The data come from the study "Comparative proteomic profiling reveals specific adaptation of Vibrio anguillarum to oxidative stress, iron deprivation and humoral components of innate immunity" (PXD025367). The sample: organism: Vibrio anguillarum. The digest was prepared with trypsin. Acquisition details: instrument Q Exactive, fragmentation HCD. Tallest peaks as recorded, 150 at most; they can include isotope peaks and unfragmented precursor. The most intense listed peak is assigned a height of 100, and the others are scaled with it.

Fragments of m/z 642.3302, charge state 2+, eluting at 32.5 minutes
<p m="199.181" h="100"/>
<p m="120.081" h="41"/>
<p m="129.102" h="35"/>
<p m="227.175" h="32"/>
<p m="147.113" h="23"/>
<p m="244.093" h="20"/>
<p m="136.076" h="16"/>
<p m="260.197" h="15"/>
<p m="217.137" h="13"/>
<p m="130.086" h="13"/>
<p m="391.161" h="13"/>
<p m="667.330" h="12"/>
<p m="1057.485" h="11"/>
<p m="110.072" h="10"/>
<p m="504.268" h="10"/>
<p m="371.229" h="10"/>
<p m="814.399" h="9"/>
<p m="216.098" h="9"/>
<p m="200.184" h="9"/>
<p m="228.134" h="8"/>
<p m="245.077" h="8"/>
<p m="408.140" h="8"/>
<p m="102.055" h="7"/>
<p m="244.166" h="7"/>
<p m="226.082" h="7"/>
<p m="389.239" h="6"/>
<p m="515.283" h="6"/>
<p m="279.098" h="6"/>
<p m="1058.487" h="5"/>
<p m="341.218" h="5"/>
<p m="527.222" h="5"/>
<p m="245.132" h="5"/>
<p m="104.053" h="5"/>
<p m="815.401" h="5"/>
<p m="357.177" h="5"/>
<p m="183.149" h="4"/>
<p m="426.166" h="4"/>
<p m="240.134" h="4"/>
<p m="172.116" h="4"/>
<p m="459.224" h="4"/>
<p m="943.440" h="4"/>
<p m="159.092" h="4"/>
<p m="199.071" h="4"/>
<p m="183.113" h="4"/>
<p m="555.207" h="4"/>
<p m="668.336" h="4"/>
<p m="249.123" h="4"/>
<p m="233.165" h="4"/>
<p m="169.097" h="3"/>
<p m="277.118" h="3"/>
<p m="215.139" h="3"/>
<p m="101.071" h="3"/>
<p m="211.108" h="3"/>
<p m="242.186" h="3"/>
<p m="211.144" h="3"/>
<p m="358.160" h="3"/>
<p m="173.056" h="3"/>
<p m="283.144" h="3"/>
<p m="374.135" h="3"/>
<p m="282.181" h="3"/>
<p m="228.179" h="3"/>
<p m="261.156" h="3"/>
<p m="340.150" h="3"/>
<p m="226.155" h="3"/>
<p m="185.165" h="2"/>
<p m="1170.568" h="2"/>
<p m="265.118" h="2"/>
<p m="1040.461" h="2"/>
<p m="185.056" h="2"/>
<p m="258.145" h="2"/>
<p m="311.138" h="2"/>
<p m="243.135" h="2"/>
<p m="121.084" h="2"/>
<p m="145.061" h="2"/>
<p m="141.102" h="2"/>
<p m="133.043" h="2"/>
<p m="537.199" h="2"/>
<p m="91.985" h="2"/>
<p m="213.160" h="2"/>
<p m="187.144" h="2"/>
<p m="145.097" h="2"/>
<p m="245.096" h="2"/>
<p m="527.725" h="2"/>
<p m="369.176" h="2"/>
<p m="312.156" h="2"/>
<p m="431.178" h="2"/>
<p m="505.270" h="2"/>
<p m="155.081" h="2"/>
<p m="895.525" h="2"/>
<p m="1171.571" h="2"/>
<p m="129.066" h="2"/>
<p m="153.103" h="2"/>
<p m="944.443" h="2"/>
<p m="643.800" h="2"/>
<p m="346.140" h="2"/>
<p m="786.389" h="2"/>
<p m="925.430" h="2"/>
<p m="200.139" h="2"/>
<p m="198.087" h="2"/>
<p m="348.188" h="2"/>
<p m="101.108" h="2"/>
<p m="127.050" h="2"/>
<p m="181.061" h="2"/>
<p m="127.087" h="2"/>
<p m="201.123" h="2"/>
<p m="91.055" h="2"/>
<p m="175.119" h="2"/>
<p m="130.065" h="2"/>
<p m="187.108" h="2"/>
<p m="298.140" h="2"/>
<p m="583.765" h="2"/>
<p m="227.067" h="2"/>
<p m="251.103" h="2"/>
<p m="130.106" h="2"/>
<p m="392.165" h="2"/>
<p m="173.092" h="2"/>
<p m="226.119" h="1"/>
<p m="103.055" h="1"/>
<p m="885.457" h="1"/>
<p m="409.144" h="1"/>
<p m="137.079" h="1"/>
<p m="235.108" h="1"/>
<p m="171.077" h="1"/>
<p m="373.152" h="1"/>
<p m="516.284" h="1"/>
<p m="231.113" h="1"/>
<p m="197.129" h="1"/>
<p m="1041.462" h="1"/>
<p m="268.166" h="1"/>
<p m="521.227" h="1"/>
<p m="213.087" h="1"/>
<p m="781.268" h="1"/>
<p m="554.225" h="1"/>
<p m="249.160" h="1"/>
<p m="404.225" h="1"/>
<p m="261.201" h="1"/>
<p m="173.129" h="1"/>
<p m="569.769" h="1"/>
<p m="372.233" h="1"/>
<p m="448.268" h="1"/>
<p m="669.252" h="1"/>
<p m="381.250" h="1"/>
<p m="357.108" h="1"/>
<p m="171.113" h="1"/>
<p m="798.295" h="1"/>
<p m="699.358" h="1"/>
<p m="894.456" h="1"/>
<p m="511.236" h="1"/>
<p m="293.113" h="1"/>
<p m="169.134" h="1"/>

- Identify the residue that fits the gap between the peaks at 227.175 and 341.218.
  Observed difference: 114.043. Matching residue: asparagine (N). Residue mass: 114.043.

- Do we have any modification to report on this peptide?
  Yes (deamidation on N7).

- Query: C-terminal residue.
  K (lysine).

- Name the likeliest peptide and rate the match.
  ILNEFYN[Deamidated]ELK
Match confidence: 0.99
Alternatives: n/a

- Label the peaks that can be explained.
  101.108 → K immonium
102.055 → E immonium
120.081 → F immonium
121.084 → F immonium M+1
129.102 → y1-H2O
130.086 → y1-NH3
130.106 → y1-H2O M+1
136.076 → Y immonium
137.079 → Y immonium M+1
147.113 → y1
199.181 → a2
200.139 → int(LN-CO)
200.184 → a2 M+1
215.139 → int(EL-CO)
216.098 → int(NE-CO)
226.082 → int(NE-H2O)
227.067 → int(N[Deamidated]E-H2O)
227.175 → b2
228.134 → int(LN)
228.179 → b2 M+1
242.186 → y2-H2O
243.135 → int(EL)
244.093 → int(NE)
245.077 → int(N[Deamidated]E)
245.096 → int(NE) M+1
249.123 → int(EF-CO)
251.103 → int(YN[Deamidated]-CO)
260.197 → y2
261.201 → y2 M+1
277.118 → int(EF)
279.098 → int(YN[Deamidated])
283.144 → int(FY-CO)
311.138 → int(FY)
340.150 → int(N[Deamidated]EL-H2O)
341.218 → b3
357.177 → int(LNE)
358.160 → int(N[Deamidated]EL)
371.229 → y3-H2O
372.233 → y3-H2O M+1
373.152 → int(NEF-H2O)
389.239 → y3
391.161 → int(NEF)
392.165 → int(NEF) M+1
408.140 → int(YN[Deamidated]E)
409.144 → int(YN[Deamidated]E) M+1
426.166 → int(FYN[Deamidated])
504.268 → y4
505.270 → y4 M+1
521.227 → int(YN[Deamidated]EL)
554.225 → int(NEFY)
555.207 → int(EFYN[Deamidated])
667.330 → y5
668.336 → y5 M+1
814.399 → y6
815.401 → y6 M+1
925.430 → y7-H2O
943.440 → y7
944.443 → y7 M+1
1040.461 → y8-NH3
1041.462 → y8-NH3 M+1
1057.485 → y8
1058.487 → y8 M+1
1170.568 → y9
1171.571 → y9 M+1

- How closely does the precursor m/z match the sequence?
  Theory gives m/z 642.3295; the error is then +1.0 ppm.

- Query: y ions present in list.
  y1, y2, y3, y4, y5, y6, y7, y8 and y9.